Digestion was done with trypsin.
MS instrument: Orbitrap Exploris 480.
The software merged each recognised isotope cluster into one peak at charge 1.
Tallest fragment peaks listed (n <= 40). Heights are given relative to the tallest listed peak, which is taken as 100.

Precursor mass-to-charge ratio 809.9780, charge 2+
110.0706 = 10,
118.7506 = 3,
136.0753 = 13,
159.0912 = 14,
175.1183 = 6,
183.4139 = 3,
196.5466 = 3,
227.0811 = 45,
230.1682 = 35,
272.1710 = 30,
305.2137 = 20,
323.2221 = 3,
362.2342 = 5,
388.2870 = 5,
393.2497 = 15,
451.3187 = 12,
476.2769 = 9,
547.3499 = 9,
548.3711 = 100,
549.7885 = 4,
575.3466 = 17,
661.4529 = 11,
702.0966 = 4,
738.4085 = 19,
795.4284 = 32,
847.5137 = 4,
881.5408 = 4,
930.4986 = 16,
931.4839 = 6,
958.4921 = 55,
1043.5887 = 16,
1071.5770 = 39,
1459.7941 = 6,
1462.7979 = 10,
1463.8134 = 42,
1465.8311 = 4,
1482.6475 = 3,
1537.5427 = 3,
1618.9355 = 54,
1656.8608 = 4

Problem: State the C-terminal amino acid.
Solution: K = lysine.

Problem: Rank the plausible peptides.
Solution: [+304.2071]-GGGVYGYLPK[+304.2071]
Certainty: 0.99

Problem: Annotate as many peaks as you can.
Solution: 136.0753 is immonium Y | 305.2137 is cleaved tag | 362.2342 is b1 | 451.3187 is y1 | 476.2769 is b3 | 547.3499 is a4 | 548.3711 is y2 | 575.3466 is b4 | 661.4529 is y3 | 738.4085 is b5 | 795.4284 is b6 | 881.5408 is y5 | 930.4986 is a7 | 958.4921 is b7 | 1071.5770 is b8 | 1618.9355 is prec

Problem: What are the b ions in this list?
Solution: b1, b3, b4, b5, b6, b7 and b8.